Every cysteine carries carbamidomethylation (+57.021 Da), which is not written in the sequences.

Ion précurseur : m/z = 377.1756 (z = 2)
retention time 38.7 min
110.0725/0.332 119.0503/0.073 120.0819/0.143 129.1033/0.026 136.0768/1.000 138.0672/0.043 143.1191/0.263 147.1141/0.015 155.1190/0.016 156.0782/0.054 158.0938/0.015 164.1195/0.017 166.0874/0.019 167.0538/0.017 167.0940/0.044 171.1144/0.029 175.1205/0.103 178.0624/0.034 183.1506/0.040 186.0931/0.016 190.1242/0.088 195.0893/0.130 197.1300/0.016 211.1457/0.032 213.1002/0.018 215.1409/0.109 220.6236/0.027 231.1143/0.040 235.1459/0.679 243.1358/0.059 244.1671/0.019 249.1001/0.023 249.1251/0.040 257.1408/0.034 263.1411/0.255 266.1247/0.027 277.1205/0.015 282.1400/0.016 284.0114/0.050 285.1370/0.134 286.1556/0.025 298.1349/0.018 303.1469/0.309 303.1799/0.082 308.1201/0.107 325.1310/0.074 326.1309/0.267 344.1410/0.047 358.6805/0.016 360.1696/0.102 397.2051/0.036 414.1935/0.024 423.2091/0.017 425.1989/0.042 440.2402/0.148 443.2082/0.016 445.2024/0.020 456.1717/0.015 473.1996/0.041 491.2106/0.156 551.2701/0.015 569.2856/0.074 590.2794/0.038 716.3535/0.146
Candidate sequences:
1) YVMGHF (95%)
PTMs: none
Molecular formula: C36H48N8O8S
Mass error: +6.7 ppm
Explained intensity: 62%
Cleavages seen: 5 of 5
From protein: Pro-opiomelanocortin (POMC, P01189)
Residues: 77-82
Taxon: Homo sapiens
Order not fixed by the main ion series: none
Annotation: {"110.0725": "imm H", "120.0819": "imm F", "136.0768": "imm Y", "166.0874": "y1", "167.0940": "int GH-CO", "195.0893": "int GH", "235.1459": "a2", "263.1411": "b2", "285.1370": "y2-H2O", "303.1469": "y2", "326.1309": "int MGH", "360.1696": "y3", "425.1989": "int VMGH", "473.1996": "y4-H2O", "491.2106": "y4", "590.2794": "y5"}

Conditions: Derived from Homo sapiens. Fragmentation was carried out by HCD.